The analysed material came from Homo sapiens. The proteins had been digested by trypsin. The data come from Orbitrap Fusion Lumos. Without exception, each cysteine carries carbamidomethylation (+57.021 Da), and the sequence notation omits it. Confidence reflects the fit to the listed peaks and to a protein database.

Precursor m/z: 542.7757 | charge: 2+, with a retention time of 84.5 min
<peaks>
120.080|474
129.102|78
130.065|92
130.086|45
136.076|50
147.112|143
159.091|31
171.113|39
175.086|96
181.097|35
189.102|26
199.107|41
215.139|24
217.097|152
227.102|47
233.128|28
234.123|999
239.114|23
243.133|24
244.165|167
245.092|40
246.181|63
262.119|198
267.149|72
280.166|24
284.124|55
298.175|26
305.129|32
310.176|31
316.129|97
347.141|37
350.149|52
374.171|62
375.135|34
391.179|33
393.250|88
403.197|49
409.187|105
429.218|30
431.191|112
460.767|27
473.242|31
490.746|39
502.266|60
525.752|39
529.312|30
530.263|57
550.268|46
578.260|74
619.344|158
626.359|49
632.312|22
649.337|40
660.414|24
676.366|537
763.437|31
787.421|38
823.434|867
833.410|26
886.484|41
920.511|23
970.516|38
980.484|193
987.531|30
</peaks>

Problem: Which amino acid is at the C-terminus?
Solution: K, lysine.

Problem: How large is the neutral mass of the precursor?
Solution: Neutral mass = 2 × (m/z − 1.00728) = 1083.537 Da.

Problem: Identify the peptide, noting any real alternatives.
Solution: NFFGPEFVK
Certainty: very high, 99%
Also possible: none

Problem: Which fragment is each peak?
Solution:
147.11	y1 +K
246.18	y2 +V
393.25	y3 +F
619.34	y5 +PE
310.18	y5++
676.37	y6 +G
823.43	y7 +F
262.12	b2 +NF
409.19	b3 +F
129.10	y1-H2O
130.09	y1-NH3
245.09	b2-NH3
391.18	b3-H2O
234.12	a2
199.11	int. PE-CO
227.10	int. PE
284.12	int. GPE
374.17	int. PEF
431.19	int. FGPE
473.24	int. PEFV
120.08	imm. F